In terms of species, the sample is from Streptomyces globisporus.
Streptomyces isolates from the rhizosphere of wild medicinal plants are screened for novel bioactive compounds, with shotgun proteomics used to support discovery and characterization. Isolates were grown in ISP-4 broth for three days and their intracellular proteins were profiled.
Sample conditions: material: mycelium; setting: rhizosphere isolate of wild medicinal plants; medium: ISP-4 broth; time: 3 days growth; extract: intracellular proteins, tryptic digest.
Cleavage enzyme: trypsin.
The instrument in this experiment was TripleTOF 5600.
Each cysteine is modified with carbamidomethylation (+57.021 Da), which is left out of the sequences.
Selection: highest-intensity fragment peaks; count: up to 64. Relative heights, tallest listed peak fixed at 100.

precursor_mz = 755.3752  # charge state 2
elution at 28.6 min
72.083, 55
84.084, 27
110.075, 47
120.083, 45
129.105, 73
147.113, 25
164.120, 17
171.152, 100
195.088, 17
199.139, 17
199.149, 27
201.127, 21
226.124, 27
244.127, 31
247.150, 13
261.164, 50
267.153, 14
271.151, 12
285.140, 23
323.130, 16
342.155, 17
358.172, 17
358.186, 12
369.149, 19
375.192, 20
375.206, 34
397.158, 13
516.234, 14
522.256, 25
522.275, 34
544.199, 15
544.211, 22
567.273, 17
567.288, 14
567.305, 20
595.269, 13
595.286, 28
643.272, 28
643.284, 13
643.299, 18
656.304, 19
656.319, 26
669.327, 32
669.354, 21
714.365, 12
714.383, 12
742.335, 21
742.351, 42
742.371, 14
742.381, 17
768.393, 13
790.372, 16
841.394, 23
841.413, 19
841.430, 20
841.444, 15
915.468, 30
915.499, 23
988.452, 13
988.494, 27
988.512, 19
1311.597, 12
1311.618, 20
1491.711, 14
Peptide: VVSDGHFVFFNNK
ID confidence: 0.99
Not ruled out: none close
Share of listed intensity explained: 38% | Bond coverage: 7 of 12 | Order taken from the database: S3-H6
Peak labels:
m/z 72.083: imm V
m/z 120.083: imm F
m/z 147.113: y(1)
m/z 171.152: a(2)
m/z 244.127: y(2)-NH3
m/z 342.155: internal GHF
m/z 358.172: y(3)-NH3
m/z 375.192: y(3)
m/z 522.275: y(4)
m/z 567.288: a(6)
m/z 595.286: b(6)
m/z 656.304: y(11)²⁺
m/z 669.327: y(5)
m/z 742.351: b(7)
m/z 768.393: y(6)
m/z 841.413: b(8)
m/z 915.468: y(7)
m/z 988.494: b(9)
m/z 1311.618: y(11)